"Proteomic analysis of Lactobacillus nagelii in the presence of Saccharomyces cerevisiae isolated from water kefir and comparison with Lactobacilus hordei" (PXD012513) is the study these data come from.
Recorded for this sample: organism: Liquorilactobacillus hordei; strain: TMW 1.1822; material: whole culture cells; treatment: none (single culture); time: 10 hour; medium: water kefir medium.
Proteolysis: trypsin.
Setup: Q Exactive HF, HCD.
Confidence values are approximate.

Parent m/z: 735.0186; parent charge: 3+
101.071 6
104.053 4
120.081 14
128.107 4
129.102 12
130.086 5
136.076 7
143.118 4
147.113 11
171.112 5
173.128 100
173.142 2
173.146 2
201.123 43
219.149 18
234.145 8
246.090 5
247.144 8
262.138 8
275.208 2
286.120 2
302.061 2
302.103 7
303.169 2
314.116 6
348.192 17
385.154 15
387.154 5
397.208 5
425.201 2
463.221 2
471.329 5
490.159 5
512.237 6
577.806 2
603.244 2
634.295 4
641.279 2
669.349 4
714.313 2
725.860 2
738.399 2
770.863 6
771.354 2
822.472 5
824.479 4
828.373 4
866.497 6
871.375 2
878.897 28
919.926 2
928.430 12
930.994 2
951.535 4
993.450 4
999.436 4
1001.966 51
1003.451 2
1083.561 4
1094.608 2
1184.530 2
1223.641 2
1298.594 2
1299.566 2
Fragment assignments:
mz,ion
147.113,y1 +K
262.138,y2 +D
425.201,y3 +Y
512.237,y4 +S
641.279,y5 +E
871.375,y7 +TE
999.436,y8 +Q
1184.530,y10 +GK
1298.594,y11 +N
714.313,y12^2 +E
770.863,y13^2 +L
828.373,y14^2 +D
878.897,y15^2 +T
928.430,y16^2 +V
1001.966,y17^2 +F
201.123,b2 +TV
348.192,b3 +F
129.102,y1-H2O
130.086,y1-NH3
919.926,y16-NH3^2
993.450,y17-NH3^2
173.128,a2
219.149,internal-VF-CO
247.144,internal-VF
463.221,internal-FVTD
101.071,imm. Q
120.081,imm. F
136.076,imm. Y
Call: TVFVTDLENGKQTEESYDK, probability 99%
From protein: FAD-dependent oxidoreductase (BSQ49_09185, A0A3S6QVU3); Position in protein: 102-120; Measured neutral mass: 2202.034 Da; Stretches of unproven order: T1-V2, G10-K11, T13-E14